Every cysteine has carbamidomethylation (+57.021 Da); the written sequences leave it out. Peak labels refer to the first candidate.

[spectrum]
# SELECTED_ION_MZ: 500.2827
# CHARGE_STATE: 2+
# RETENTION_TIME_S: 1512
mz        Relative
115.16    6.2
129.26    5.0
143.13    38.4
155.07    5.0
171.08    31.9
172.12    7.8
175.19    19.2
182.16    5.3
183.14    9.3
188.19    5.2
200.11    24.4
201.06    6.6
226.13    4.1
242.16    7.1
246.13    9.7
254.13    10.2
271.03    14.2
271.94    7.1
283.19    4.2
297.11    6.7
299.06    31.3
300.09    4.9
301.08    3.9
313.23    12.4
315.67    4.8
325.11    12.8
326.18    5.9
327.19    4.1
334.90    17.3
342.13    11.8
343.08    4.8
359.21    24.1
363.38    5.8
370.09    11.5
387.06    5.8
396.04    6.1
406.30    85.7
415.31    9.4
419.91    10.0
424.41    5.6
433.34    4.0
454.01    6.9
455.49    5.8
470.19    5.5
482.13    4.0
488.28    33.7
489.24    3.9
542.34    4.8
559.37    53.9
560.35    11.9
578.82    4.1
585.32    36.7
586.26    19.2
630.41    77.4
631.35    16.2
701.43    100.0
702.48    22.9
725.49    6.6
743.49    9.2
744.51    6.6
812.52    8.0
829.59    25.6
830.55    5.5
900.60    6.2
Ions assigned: 175.19 y1 +R, 246.13 y2 +A, 359.21 y3 +L, 488.28 y4 +E, 559.37 y5 +A, 630.41 y6 +A, 315.67 y6^2, 701.43 y7 +A, 829.59 y8 +Q, 415.31 y8^2, 900.60 y9 +A, 171.08 b2 +VA, 299.06 b3 +Q, 370.09 b4 +A, 470.19 y4-H2O, 542.34 y5-NH3, 812.52 y8-NH3, 143.13 a2, 489.24 y4 M+1, 560.35 y5 M+1, 631.35 y6 M+1, 702.48 y7 M+1, 830.55 y8 M+1
Shortlist:
1. VAQAAAELAR - 99%
PTMs: none; Theoretical neutral mass: 998.5509 Da; Residues whose order the peaks leave open: none

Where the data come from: Material from Methylorubrum extorquens PA1 was analysed. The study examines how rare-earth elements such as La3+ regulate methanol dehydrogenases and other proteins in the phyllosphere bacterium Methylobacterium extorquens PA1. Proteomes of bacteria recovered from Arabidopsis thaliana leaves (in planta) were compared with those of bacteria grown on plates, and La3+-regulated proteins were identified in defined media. Conditions of this sample: strain: PA1; material: bacterial cells; setting: in planta (Arabidopsis thaliana phyllosphere). The protease used was trypsin. Fragmentation was carried out by HCD, with Orbitrap Fusion as the instrument. Fragments were measured at unit resolution, so match them within 0.5 m/z.